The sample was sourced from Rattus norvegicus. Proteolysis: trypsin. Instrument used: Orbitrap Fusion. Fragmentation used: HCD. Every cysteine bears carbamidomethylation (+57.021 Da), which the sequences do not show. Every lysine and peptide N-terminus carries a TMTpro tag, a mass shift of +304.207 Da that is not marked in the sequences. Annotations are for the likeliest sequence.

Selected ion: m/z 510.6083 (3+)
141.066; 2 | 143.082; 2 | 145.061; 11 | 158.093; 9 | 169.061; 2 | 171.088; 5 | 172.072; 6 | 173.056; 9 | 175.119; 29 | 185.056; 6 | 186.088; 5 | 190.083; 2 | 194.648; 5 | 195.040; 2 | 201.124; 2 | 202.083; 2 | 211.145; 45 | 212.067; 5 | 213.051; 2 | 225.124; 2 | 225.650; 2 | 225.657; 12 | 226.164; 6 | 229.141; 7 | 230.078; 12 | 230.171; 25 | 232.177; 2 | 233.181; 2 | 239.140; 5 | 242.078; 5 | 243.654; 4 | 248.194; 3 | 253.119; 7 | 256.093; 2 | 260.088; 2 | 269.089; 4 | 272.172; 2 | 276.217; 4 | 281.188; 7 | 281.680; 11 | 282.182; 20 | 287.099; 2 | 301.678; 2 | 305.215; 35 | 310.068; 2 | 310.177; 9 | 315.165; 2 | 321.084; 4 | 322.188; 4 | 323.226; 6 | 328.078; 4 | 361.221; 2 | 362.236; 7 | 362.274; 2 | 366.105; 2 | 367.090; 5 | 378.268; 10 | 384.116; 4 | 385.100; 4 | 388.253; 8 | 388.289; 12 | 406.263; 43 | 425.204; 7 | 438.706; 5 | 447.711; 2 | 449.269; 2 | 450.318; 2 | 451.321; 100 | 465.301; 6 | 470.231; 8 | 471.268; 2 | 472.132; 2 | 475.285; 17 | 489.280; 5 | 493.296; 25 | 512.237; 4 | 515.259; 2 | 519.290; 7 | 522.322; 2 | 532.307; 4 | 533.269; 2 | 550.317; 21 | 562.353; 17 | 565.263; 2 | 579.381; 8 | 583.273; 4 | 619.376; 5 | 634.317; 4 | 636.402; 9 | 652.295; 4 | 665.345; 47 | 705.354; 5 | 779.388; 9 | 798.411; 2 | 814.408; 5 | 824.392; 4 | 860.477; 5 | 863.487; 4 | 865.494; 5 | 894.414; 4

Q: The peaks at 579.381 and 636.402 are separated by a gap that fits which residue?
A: With a residue mass of 57.021, glycine (G) matches the gap of 57.021.

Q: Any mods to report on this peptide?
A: No, there is none to report.

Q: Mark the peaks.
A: {"y1+ +K": 451.321, "y1++": 226.164, "y2+ +Q": 579.381, "y3+ +G": 636.402, "b1+ +T": 406.263, "b2+ +S": 493.296, "b3+ +G": 550.317, "b4+ +D": 665.345, "b5+ +N": 779.388, "b6+ +D": 894.414, "y2-NH3+": 562.353, "y2-NH3++": 281.680, "y3-NH3+": 619.376, "b2-H2O+": 475.285, "b3-H2O+": 532.307, "a1+": 378.268, "a2+": 465.301, "a3+": 522.322, "int. SG": 145.061, "int. GQ-CO": 158.093, "int. GD": 173.056, "int. GQ": 186.088, "int. DN-CO": 202.083, "int. DN": 230.078, "int. SGD-H2O": 242.078, "int. SGD": 260.088, "int. GDN": 287.099, "tag ion": 305.215}

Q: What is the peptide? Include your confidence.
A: TSGDNDGQK
Estimated confidence: confident
Alternative assignments: none close

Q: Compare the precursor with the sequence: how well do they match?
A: m/z calculated: 510.6066. Resulting error: +3.4 ppm.

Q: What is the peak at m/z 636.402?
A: What appears at m/z 636.402 is y3+, namely the last 3 residues (GQK), charge 1+.